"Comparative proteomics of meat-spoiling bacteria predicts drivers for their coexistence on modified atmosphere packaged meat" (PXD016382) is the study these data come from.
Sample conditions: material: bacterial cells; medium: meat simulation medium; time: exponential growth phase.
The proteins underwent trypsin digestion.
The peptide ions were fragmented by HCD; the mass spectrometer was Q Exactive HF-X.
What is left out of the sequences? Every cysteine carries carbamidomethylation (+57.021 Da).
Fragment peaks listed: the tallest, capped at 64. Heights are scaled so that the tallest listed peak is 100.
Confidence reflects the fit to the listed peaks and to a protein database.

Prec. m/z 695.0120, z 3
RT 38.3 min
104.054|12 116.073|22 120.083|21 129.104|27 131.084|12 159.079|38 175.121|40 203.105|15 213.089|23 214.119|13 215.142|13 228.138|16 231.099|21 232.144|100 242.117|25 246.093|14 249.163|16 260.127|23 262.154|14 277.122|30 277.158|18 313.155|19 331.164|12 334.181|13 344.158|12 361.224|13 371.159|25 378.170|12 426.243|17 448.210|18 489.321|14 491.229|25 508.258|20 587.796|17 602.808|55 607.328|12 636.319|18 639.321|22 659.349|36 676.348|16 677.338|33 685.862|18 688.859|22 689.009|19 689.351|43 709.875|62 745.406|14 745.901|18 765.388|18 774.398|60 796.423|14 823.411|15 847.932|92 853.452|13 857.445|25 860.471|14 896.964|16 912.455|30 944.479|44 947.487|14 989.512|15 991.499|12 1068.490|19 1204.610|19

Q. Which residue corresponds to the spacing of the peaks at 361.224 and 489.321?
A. Subtraction gives 128.097, which matches the residue mass of lysine (K) (128.095).

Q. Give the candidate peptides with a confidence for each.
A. TGTEFETLSQEQQDKVSR
Est. probability: 0.99
Alternative assignments: n/a

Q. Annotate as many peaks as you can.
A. 175.121 y1 +R, 262.154 y2 +S, 361.224 y3 +V, 489.321 y4 +K, 860.471 y7 +QQD, 989.512 y8 +E, 1204.610 y10 +SQ, 602.808 y10^2+, 659.349 y11^2+ +L, 709.875 y12^2+ +T, 774.398 y13^2+ +E, 847.932 y14^2+ +F, 912.455 y15^2+ +E, 159.079 b2 +TG, 260.127 b3 +T, 765.388 y13-18^2+, 242.117 b3-18, 371.159 b4-18, 131.084 a2, 689.009 p-18^3+, 203.105 internal TE-28, 213.089 internal TE-18, 215.142 internal TL, 231.099 internal TE, 277.122 internal EF, 378.170 internal TEF, 120.083 imm. F

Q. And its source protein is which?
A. FMN dependent NADH:quinone oxidoreductase (azoR, A0AAW9JPA9, Carnobacterium maltaromaticum), residues 65 to 82.

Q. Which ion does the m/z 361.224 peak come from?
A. Assignment for m/z 361.224: y3, i.e. the last 3 residues (VSR), charge 1+.

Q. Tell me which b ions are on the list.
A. b2 and b3.

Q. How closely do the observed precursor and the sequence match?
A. Theoretical m/z = 695.0028, thus error = +13.3 ppm.